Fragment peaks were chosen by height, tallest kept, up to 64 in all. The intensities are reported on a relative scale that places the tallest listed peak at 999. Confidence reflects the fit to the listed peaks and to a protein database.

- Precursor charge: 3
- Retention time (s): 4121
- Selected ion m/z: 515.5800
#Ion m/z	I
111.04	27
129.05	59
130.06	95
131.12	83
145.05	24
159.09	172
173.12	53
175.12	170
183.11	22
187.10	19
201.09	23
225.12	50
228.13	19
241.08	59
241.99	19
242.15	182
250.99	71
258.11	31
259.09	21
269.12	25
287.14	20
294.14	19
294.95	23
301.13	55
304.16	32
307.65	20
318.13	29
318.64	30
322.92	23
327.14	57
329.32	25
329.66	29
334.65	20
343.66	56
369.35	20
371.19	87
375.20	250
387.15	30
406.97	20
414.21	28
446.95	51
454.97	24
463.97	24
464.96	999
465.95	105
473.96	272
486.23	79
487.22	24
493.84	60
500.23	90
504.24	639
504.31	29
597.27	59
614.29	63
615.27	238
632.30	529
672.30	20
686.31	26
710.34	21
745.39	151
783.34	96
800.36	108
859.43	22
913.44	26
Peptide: LQEEWNLQEAER (fairly confident, 90%)
Modifications: none | Chemical formula: C66H101N19O24 | Precursor mass error: -5.5 ppm | Bonds covered: 10 of 11 | Protein match: DNA-dependent metalloprotease SPRTN (SPRTN, Q9H040) | Protein positions: 11-22 | Protein's organism: Homo sapiens | Precursor neutral mass: 1543.718 Da | Order not shown by the fragments: L1-Q2
Peak labels:
504.24,y4+
632.30,y5+
375.20,y3+
615.27,y5-NH3+
242.15,b2+
159.09,Imm-W
175.12,y1+
745.39,y6+
800.36,b6+
783.34,b6-NH3+
500.23,b4+
371.19,b3+
486.23,y4-H2O+
614.29,y5-H2O+
241.08,int. EE-H2O
301.13,int. WN
225.12,b2-NH3+
304.16,y2+
258.11,int. QE
387.15,int. QEE
414.21,int. WNL
686.31,b5+
913.44,b7+
201.09,int. EA
859.43,y7+
259.09,int. EE
307.65,y5-H2O++
287.14,y2-NH3+
228.13,int. NL

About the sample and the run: This sample is of Homo sapiens origin. Enzyme: trypsin. Fragmentation type: HCD.